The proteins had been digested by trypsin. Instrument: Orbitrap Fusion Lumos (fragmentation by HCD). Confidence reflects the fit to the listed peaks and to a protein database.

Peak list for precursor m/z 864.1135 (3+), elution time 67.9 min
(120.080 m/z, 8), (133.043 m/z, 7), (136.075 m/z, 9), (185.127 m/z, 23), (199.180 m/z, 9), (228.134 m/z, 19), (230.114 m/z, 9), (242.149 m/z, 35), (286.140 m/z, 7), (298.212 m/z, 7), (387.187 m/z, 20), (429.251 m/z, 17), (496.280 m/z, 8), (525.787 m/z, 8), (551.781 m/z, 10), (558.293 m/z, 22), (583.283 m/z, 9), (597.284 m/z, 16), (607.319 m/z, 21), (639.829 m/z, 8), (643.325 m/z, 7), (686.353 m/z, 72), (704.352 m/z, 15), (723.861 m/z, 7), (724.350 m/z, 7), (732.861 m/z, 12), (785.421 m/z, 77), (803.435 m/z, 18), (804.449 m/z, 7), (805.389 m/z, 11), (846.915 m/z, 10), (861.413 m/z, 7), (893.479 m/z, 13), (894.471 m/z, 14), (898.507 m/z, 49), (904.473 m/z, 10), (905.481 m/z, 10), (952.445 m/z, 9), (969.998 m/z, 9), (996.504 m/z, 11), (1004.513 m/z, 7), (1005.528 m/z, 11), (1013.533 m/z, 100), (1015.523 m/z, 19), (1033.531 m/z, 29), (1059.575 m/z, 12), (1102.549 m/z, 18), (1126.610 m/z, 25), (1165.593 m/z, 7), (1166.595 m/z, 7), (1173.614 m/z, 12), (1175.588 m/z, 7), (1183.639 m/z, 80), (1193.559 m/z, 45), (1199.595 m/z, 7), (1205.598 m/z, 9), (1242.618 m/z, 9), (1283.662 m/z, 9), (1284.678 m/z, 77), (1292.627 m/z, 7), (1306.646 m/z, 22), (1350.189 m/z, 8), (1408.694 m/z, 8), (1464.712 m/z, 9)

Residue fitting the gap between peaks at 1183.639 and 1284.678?
The distance between the peaks is 101.039, which fits the residue mass of threonine (T), 101.048.

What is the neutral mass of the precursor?
Neutral mass = 3 × (m/z − 1.00728) = 2589.319 Da.

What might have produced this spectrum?
LQVEHPVTEC[Carbamidomethyl]ITGLDLVQEMIR[Label:13C(6)15N(4)]
Probability: 99%
Close rivals: none

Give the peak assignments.
133.043 is imm. C(cam), 185.127 is y1+, 228.134 is internal QV, 242.149 is b2+, 286.140 is internal GLD, 298.212 is y2+, 387.187 is internal TGLD, 429.251 is y3+, 558.293 is y4+, 597.284 is b10++, 607.319 is b5+, 686.353 is y5+, 704.352 is b12++, 723.861 is b13-H2O++, 724.350 is b13-NH3++, 732.861 is b13++, 785.421 is y6+, 803.435 is b7+, 846.915 is b15++, 898.507 is y7+, 996.504 is y8-NH3+, 1013.533 is y8+, 1015.523 is b9-H2O+, 1033.531 is b9+, 1126.610 is y9+, 1183.639 is y10+, 1193.559 is b10+, 1284.678 is y11+, 1306.646 is b11+, 1464.712 is b13+

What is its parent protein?
Propionyl-CoA carboxylase alpha chain, mitochondrial (PCCA, P05165), residues 354 to 375.

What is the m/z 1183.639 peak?
The signal at m/z 1183.639 corresponds to y10+, namely the last 10 residues (GLDLVQEMIR), charge 1+.

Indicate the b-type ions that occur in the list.
b2, b5, b7, b9, b10, b11, b12, b13 and b15.